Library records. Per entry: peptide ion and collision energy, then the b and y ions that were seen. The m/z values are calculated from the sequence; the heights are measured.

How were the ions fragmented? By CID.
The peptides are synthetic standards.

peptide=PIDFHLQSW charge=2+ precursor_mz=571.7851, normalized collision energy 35
Peak: 205.097 / 32 <y1>
Peak: 211.144 / 13 <b2>
Peak: 292.129 / 76 <y2>
Peak: 305.653 / 2 <b5++>
Peak: 326.171 / 13 <b3>
Peak: 362.195 / 6 <b6++>
Peak: 420.188 / 12 <y3>
Peak: 426.224 / 18 <b7++>
Peak: 466.717 / 1 <y7++>
Peak: 469.740 / 50 <b8++>
Peak: 473.239 / 9 <b4>
Peak: 523.259 / 3 <y8++>
Peak: 533.272 / 12 <y4>
Peak: 610.298 / 29 <b5>
Peak: 670.331 / 10 <y5>
Peak: 723.382 / 46 <b6>
Peak: 817.399 / 10 <y6>
Peak: 851.441 / 100 <b7>
Peak: 932.426 / 58 <y7>
Peak: 938.473 / 42 <b8>
Peak: 1045.510 / 8 <y8>

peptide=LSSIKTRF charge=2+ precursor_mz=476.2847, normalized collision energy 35
Peak: 166.086 / 3 <y1>
Peak: 201.123 / 10 <b2>
Peak: 276.169 / 6 <y4++>
Peak: 288.155 / 5 <b3>
Peak: 322.187 / 8 <y2>
Peak: 332.711 / 8 <y5++>
Peak: 376.227 / 99 <y6++>
Peak: 393.745 / 38 <b7++>
Peak: 401.239 / 4 <b4>
Peak: 419.743 / 100 <y7++>
Peak: 423.235 / 44 <y3>
Peak: 529.334 / 2 <b5>
Peak: 551.330 / 65 <y4>
Peak: 630.382 / 3 <b6>
Peak: 664.414 / 25 <y5>
Peak: 751.446 / 32 <y6>
Peak: 786.483 / 1 <b7>
Peak: 838.478 / 7 <y7>

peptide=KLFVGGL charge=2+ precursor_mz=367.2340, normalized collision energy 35
Peak: 132.102 / 24 <y1>
Peak: 189.123 / 19 <y2>
Peak: 242.186 / 33 <b2>
Peak: 246.145 / 61 <y3>
Peak: 301.687 / 4 <b6++>
Peak: 345.213 / 82 <y4>
Peak: 389.255 / 72 <b3>
Peak: 488.323 / 100 <b4>
Peak: 492.282 / 55 <y5>
Peak: 545.345 / 31 <b5>
Peak: 602.366 / 58 <b6>
Peak: 605.366 / 2 <y6>

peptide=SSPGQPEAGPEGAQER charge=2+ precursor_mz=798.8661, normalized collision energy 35
Peak: 422.201 / 8 <y8++>
Peak: 432.220 / 3 <y3>
Peak: 457.204 / 15 <b5>
Peak: 554.257 / 5 <b6>
Peak: 560.279 / 10 <y5>
Peak: 570.768 / 5 <y11++>
Peak: 634.797 / 3 <y12++>
Peak: 683.299 / 5 <b7>
Peak: 754.337 / 10 <b8>
Peak: 755.350 / 12 <y15++>
Peak: 786.374 / 12 <y7>
Peak: 811.358 / 3 <b9>
Peak: 843.396 / 23 <y8>
Peak: 914.433 / 12 <y9>
Peak: 1037.453 / 5 <b11>
Peak: 1043.475 / 3 <y10>
Peak: 1140.528 / 100 <y11>
Peak: 1325.608 / 3 <y13>

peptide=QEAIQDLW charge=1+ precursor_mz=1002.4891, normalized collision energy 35
Peak: 318.181 / 1 <y2>
Peak: 329.146 / 4 <b3>
Peak: 442.230 / 11 <b4>
Peak: 561.267 / 15 <y4>
Peak: 570.288 / 11 <b5>
Peak: 674.351 / 8 <y5>
Peak: 685.315 / 27 <b6>
Peak: 745.388 / 6 <y6>
Peak: 798.399 / 100 <b7>
Peak: 874.430 / 1 <y7>

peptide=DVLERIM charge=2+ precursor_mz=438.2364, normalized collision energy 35
Peak: 150.058 / 7 <y1>
Peak: 215.103 / 36 <b2>
Peak: 263.142 / 3 <y2>
Peak: 328.187 / 10 <b3>
Peak: 331.189 / 20 <y5++>
Peak: 363.711 / 3 <b6++>
Peak: 380.723 / 1 <y6++>
Peak: 419.243 / 18 <y3>
Peak: 457.229 / 5 <b4>
Peak: 548.286 / 30 <y4>
Peak: 613.330 / 5 <b5>
Peak: 661.370 / 100 <y5>
Peak: 726.414 / 17 <b6>

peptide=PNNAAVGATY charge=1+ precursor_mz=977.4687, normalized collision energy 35
Peak: 283.129 / 2 <y2>
Peak: 326.146 / 11 <b3>
Peak: 354.166 / 3 <y3>
Peak: 397.183 / 24 <b4>
Peak: 468.220 / 49 <b5>
Peak: 510.256 / 8 <y5>
Peak: 567.289 / 97 <b6>
Peak: 581.293 / 14 <y6>
Peak: 624.310 / 10 <b7>
Peak: 652.330 / 6 <y7>
Peak: 695.347 / 70 <b8>
Peak: 766.373 / 10 <y8>
Peak: 796.395 / 100 <b9>
Peak: 880.416 / 1 <y9>

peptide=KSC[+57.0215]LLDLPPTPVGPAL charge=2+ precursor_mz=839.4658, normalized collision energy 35
Peak: 300.192 / 3 <y3>
Peak: 357.213 / 7 <y4>
Peak: 553.334 / 24 <y6>
Peak: 602.333 / 6 <b5>
Peak: 654.382 / 2 <y7>
Peak: 689.874 / 2 <b13++>
Peak: 717.360 / 15 <b6>
Peak: 738.400 / 1 <b14++>
Peak: 751.435 / 5 <y8>
Peak: 773.919 / 13 <b15++>
Peak: 830.444 / 82 <b7>
Peak: 848.488 / 100 <y9>
Peak: 927.497 / 3 <b8>
Peak: 961.572 / 11 <y10>
Peak: 1076.599 / 5 <y11>
Peak: 1125.597 / 26 <b10>
Peak: 1189.683 / 1 <y12>
Peak: 1321.718 / 13 <b12>
Peak: 1378.740 / 7 <b13>

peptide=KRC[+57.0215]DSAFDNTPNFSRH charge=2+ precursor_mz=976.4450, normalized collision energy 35
Peak: 285.203 / 2 <b2>
Peak: 546.278 / 2 <y4>
Peak: 560.261 / 48 <b4>
Peak: 647.293 / 2 <b5>
Peak: 660.321 / 1 <y5>
Peak: 703.810 / 1 <b12++>
Peak: 718.330 / 2 <b6>
Peak: 754.332 / 2 <y13++>
Peak: 757.374 / 11 <y6>
Peak: 777.344 / 1 <b13++>
Peak: 820.860 / 2 <b14++>
Peak: 834.347 / 2 <y14++>
Peak: 858.422 / 5 <y7>
Peak: 865.398 / 7 <b7>
Peak: 898.910 / 100 <b15++>
Peak: 912.398 / 16 <y15++>
Peak: 980.425 / 48 <b8>
Peak: 1087.492 / 4 <y9>
Peak: 1094.468 / 5 <b9>
Peak: 1195.516 / 5 <b10>
Peak: 1234.560 / 3 <y10>
Peak: 1305.597 / 4 <y11>
Peak: 1392.629 / 46 <y12>
Peak: 1406.612 / 2 <b12>
Peak: 1507.656 / 3 <y13>
Peak: 1553.680 / 2 <b13>
Peak: 1640.712 / 1 <b14>
Peak: 1667.687 / 8 <y14>
Peak: 1796.813 / 2 <b15>

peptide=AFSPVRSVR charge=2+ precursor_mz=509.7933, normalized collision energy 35
Peak: 175.119 / 90 <y1>
Peak: 219.113 / 61 <b2>
Peak: 259.164 / 3 <y4++>
Peak: 274.187 / 12 <y2>
Peak: 306.145 / 31 <b3>
Peak: 308.698 / 3 <y5++>
Peak: 357.224 / 90 <y6++>
Peak: 361.219 / 48 <y3>
Peak: 373.203 / 4 <b7++>
Peak: 400.741 / 97 <y7++>
Peak: 403.198 / 22 <b4>
Peak: 422.737 / 3 <b8++>
Peak: 474.275 / 36 <y8++>
Peak: 517.320 / 3 <y4>
Peak: 616.389 / 4 <y5>
Peak: 658.367 / 19 <b6>
Peak: 713.442 / 22 <y6>
Peak: 745.399 / 19 <b7>
Peak: 800.474 / 16 <y7>
Peak: 844.468 / 100 <b8>